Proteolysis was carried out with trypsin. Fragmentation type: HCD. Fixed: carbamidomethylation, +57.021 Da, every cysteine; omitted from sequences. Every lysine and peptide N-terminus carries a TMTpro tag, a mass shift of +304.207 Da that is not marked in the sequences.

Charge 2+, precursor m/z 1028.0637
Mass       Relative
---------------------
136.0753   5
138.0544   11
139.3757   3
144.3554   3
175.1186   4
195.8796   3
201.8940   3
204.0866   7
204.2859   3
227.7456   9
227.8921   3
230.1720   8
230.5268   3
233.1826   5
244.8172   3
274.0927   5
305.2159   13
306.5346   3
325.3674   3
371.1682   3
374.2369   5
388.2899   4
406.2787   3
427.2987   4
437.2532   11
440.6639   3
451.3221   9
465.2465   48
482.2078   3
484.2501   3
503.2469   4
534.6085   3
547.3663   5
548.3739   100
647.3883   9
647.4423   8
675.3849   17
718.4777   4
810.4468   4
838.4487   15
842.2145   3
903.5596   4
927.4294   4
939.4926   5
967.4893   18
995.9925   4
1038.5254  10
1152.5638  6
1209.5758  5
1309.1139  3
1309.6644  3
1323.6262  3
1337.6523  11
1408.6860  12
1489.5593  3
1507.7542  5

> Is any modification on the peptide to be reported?
Nope.

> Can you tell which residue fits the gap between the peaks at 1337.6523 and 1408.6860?
Peak-to-peak difference 71.0337; matches alanine (A), residue mass 71.0371.

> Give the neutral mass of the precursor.
2054.113 Da [(m/z − 1.00728) × 2].

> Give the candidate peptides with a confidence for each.
CPLYEANGQAVPK, probability 0.99

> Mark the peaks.
548.3739 y2, 465.2465 b1, 967.4893 b5, 675.3849 b3, 838.4487 b4, 305.2159 whole tag, 1408.6860 b10, 1337.6523 b9, 437.2532 a1, 1038.5254 b6, 451.3221 y1, 647.3883 a3, 647.4423 y3, 1152.5638 b7, 136.0753 imm Y, 1507.7542 b11, 939.4926 a5, 503.2469 PLYE internal, 718.4777 y4, 810.4468 a4, 903.5596 y6, 371.1682 ANGQ internal

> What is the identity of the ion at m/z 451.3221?
The identity of the m/z 451.3221 peak is y1: the last residue (K), charge 1+.

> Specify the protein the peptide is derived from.
Lysine-specific histone demethylase 1A (KDM1A, O60341), residues 360 to 372.

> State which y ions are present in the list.
y1, y2, y3, y4 and y6.